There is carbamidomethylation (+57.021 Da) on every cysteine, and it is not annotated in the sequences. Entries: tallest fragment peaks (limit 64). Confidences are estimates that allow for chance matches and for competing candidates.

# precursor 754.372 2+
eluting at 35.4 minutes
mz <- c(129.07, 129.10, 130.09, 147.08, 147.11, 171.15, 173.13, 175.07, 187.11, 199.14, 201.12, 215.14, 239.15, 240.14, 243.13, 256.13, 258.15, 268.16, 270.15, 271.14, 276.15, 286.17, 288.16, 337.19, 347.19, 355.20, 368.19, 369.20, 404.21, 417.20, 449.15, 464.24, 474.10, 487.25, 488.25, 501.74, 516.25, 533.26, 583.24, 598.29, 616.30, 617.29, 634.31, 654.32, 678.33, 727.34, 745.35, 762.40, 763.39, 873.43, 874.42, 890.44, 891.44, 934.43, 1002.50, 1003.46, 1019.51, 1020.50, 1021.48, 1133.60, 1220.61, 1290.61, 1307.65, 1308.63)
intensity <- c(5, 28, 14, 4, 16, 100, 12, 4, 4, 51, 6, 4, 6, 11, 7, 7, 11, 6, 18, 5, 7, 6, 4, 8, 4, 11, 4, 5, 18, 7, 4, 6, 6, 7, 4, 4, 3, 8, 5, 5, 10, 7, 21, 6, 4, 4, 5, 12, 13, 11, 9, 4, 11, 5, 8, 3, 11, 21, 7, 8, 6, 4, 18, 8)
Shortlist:
* LSSRVAEWDSTEK (possible)
Observed mass: 1506.729 Da
Peak identities: 129.10 is y1-H2O | 130.09 is y1-NH3 | 147.11 is y1 | 173.13 is a2 | 201.12 is b2 | 270.15 is b3-H2O | 276.15 is y2 | 288.16 is b3 | 464.24 is y4 | 654.32 is y11^2 | 1220.61 is y10 | 1290.61 is y11-NH3 | 1307.65 is y11

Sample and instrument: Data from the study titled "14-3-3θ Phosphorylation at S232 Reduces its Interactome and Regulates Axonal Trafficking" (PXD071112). Sample species: Mus musculus. Experimental condition: material: cerebral cortex; genotype: 14-3-3θ S232A knock-in; sex: female; time: 3 months of age; extract: anti-14-3-3θ immunoprecipitation. The peptides come from proteins digested with trypsin. The instrument in this experiment was LTQ Orbitrap Velos; ions were fragmented by HCD.